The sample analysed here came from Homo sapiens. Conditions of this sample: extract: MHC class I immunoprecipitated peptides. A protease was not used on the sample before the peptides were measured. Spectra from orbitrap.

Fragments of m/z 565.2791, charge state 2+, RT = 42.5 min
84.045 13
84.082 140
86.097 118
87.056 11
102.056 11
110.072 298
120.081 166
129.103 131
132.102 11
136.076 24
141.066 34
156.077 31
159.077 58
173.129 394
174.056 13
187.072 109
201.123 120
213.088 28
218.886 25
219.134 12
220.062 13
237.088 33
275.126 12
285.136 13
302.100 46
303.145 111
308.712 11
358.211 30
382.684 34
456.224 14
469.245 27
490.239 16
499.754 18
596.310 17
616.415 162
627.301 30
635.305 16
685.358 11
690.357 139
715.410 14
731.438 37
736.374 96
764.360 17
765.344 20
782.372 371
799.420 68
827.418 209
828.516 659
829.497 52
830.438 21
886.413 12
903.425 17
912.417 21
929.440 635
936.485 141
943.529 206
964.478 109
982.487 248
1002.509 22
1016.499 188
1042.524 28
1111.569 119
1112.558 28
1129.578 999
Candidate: SLFGERHHF 90%
Formula: C52H72N16O13
Monoisotopic mass: 1128.5465 Da
Error: -2.5 ppm
Matched intensity: 45%
Bonds covered: 7 of 8
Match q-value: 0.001
Protein: Origin recognition complex subunit 5 (ORC5, O43913)
Precursor neutral mass: 1128.544 Da
Annotation: 84.045 is imm(E-H2O), 86.097 is imm(L/I), 102.056 is imm(E), 110.072 is imm(H), 120.081 is imm(F), 173.129 is a2, 201.123 is b2, 275.126 is HH internal, 285.136 is y2-H2O, 303.145 is y2, 382.684 is y6-H2O^2, 490.239 is FGER internal, 596.310 is y4, 690.357 is b6, 764.360 is y6-H2O, 765.344 is y6-NH3, 782.372 is y6, 799.420 is a7, 827.418 is b7, 912.417 is y7-NH3, 929.440 is y7, 936.485 is a8, 964.478 is b8, 1042.524 is y8
Likely interfering peptide: GEDPDKRISI (2+, m/z 565.30): 132.102 is y1, 187.072 is b2, 219.134 is y2, 302.100 is b3, 616.415 is y5, 731.438 is y6, 943.529 is y8